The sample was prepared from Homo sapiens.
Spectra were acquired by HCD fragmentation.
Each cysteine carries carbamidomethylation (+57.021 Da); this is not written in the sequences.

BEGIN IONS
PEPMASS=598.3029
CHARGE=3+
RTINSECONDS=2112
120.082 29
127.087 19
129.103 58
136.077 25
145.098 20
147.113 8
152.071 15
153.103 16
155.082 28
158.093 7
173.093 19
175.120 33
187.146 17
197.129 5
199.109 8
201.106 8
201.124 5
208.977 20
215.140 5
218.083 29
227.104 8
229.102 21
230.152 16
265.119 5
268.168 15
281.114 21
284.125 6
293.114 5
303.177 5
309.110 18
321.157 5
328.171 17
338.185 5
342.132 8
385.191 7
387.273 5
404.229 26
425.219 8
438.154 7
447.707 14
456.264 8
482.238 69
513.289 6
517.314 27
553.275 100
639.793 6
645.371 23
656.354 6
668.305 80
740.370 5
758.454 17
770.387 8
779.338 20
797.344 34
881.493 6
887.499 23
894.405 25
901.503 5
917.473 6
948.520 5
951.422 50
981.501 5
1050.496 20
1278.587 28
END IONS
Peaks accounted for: 553.275 (y5); 668.305 (y6); 482.238 (y4); 951.422 (y9); 797.344 (y7); 175.120 (y1); 1278.587 (y12); 155.082 (b2-H2O); 136.077 (immonium Y); 894.405 (y8); 229.102 (internal PM); 779.338 (y7-H2O); 145.098 (a2); 1050.496 (y10); 173.093 (b2); 328.171 (internal PMV); 187.146 (internal TL-CO); 230.152 (internal TK); 268.168 (b3-H2O); 447.707 (y8^2); 199.109 (internal PE-CO); 201.106 (internal PM-CO); 342.132 (internal PED); 456.264 (internal KPMV); 425.219 (y3); 227.104 (internal PE); 385.191 (internal PMVG); 158.093 (y1-NH3); 881.493 (b9-H2O); 284.125 (internal GPE); 639.793 (y12^2); 321.157 (y2-NH3); 215.140 (internal TL); 338.185 (y2); 197.129 (internal TL-H2O)
Suggested sequence: ATLTKPMVGPEDAGSYR
How sure: 99%
Other contenders: none in contention
Mods: none; Chemical formula: C77H125N21O26S; Calculated monoisotopic mass: 1791.8825 Da; Error: +2.4 ppm; Matched intensity: 64%; Protein's organism: Homo sapiens